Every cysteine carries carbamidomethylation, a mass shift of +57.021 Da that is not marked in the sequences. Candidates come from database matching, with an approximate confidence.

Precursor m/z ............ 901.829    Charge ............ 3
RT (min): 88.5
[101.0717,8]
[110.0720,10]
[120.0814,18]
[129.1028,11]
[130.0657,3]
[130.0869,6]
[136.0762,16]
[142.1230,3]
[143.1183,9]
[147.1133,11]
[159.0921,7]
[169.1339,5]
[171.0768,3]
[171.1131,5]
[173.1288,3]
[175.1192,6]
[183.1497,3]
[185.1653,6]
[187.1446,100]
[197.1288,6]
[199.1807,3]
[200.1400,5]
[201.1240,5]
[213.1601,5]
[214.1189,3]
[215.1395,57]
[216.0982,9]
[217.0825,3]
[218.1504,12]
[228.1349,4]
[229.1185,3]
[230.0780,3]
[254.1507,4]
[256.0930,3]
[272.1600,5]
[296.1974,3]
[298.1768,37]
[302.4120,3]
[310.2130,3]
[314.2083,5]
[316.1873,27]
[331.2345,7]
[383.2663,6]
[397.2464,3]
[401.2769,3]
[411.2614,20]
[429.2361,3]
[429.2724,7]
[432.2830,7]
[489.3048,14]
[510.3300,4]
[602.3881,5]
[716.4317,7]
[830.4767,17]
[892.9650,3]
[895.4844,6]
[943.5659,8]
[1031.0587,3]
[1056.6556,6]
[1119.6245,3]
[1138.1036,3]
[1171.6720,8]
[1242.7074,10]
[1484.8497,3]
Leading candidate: TLTIVDTGIGM[Oxidation]TK[GG]ADLINNLGTIAK - 50%; else TLTLVDTGIGM[Oxidation]TK[GG]ADLINNLGTIAK - 50%
Observed mass: 2702.465 Da
Interpreted peaks for the leading candidate: {"129.1028": "y1-H2O", "130.0869": "y1-NH3", "143.1183": "int. GI-CO", "147.1133": "y1", "171.1131": "int. GI", "185.1653": "int. IV-CO", "187.1446": "a2", "197.1288": "b2-H2O", "200.1400": "y2-H2O", "201.1240": "y2-NH3", "213.1601": "int. IV", "215.1395": "b2", "217.0825": "int. DT", "218.1504": "y2", "228.1349": "int. IN", "229.1185": "int. DL", "254.1507": "int. TGI-H2O", "272.1600": "int. TGI", "298.1768": "b3-H2O", "314.2083": "y3-NH3", "316.1873": "b3", "331.2345": "y3", "401.2769": "a4", "411.2614": "b4-H2O", "429.2361": "int. TIVD", "429.2724": "b4", "432.2830": "y4", "489.3048": "y5", "510.3300": "b5-H2O", "602.3881": "y6", "716.4317": "y7", "830.4767": "y8", "895.4844": "y16²⁺", "943.5659": "y9", "1031.0587": "y19²⁺", "1138.1036": "y21²⁺", "1171.6720": "y11", "1242.7074": "y12", "1484.8497": "y13"}

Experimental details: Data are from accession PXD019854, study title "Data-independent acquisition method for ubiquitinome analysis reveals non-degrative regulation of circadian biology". Material from Homo sapiens was analysed. Conditions of this sample: strain: U2OS; material: cells; treatment: MG132 (proteasome inhibitor); dose: 10 µM; time: 4 h; medium: DMEM with 10% fetal bovine serum; extract: diGly (K-ε-GG) antibody enrichment; fraction: pool P1. Cleavage enzyme: trypsin. Instrument: Q Exactive; fragmentation: HCD.